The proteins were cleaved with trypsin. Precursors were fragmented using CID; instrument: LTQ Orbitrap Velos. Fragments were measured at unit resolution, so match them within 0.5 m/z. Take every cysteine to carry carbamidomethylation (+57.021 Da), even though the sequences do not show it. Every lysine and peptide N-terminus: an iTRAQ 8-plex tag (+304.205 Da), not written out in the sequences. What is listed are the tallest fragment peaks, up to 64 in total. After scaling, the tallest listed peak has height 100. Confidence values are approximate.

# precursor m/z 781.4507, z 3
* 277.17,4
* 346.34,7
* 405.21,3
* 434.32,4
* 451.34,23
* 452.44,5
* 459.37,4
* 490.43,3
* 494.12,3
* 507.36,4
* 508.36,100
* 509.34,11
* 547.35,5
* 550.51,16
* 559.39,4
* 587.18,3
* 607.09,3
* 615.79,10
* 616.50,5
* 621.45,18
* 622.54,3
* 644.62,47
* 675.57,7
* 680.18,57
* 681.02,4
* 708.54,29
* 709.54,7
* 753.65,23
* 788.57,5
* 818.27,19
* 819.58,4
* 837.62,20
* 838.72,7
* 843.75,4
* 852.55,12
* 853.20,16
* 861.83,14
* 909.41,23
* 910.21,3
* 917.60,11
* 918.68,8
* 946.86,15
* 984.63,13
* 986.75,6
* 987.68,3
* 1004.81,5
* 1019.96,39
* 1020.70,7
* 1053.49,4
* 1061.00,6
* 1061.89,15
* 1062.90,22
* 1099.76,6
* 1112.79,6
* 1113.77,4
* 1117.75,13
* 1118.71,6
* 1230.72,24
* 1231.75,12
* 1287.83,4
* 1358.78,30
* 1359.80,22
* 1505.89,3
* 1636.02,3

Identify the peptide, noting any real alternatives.
ELQLESLLGAFESLGK [99%]

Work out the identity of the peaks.
ion	m/z
b1+	434.32
y1+	451.34
y1+ M+1	452.44
y2-H2O+	490.43
y2+	508.36
y2+ M+1	509.34
b2+	547.35
b8-H2O++	607.09
b8++	615.79
y3+	621.45
y3+ M+1	622.54
b9++	644.62
b3+	675.57
b10++	680.18
y4+	708.54
y4+ M+1	709.54
b11++	753.65
b4+	788.57
b12++	818.27
y5-H2O+	819.58
y5+	837.62
y5+ M+1	838.72
b13-H2O++	852.55
b13++	861.83
b5+	917.60
b5+ M+1	918.68
b15++	946.86
y6+	984.63
b7-H2O+	1099.76
y8+	1112.79
y8+ M+1	1113.77
b7+	1117.75
b7+ M+1	1118.71
b8+	1230.72
b8+ M+1	1231.75
b9+	1287.83
b10+	1358.78
b10+ M+1	1359.80
b11+	1505.89

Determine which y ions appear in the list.
y1, y2, y3, y4, y5, y6 and y8.